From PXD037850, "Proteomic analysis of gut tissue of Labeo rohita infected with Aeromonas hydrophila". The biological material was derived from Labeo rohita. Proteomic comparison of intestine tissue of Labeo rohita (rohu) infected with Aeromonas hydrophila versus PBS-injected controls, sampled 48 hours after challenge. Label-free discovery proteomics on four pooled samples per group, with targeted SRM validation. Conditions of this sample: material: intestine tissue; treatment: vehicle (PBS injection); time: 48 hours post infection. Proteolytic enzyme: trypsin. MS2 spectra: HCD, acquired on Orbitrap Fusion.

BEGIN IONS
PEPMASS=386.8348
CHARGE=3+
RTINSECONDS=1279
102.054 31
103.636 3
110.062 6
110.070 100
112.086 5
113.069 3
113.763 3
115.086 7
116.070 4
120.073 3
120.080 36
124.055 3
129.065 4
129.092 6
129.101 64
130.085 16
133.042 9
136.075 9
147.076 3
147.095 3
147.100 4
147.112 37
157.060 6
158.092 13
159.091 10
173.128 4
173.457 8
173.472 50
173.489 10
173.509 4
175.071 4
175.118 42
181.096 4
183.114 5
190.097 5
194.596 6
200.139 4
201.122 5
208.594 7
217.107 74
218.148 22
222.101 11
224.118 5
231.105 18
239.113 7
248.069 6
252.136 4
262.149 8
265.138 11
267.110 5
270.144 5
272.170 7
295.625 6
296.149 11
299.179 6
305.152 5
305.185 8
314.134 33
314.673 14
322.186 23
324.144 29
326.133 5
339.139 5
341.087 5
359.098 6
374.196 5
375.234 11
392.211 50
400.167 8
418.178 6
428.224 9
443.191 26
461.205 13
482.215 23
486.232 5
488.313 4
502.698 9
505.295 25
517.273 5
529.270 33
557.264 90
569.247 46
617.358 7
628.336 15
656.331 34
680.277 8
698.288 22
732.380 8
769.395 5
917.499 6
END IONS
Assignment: HWHESC(cam)FR - 99%
Chemical formula: C51H67N17O13S
Intensity explained: 37%
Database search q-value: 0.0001
Order not shown by the fragments: H1-W2
Labelled peaks:
- immonium E, 102.054
- immonium H, 110.070
- immonium R-NH3, 112.086
- immonium F, 120.080
- immonium C(cam), 133.042
- y1-NH3+, 158.092
- immonium W, 159.091
- y1+, 175.118
- b3-H2O++, 222.101
- b3++, 231.105
- b4++, 295.625
- a2+, 296.149
- y2+, 322.186
- b2+, 324.144
- b5++, 339.139
- y6++, 418.178
- b3-H2O+, 443.191
- b3+, 461.205
- y3+, 482.215
- y7-NH3++, 502.698
- y4+, 569.247
- y5-H2O+, 680.277
- y5+, 698.288
Probably co-isolated: AAREEVLSSAK [z=3] - y1+ 147.112, y2+ 218.148, b3+ 299.179, y4+ 392.211, b4+ 428.224, y5+ 505.295, b5+ 557.264, b6+ 656.331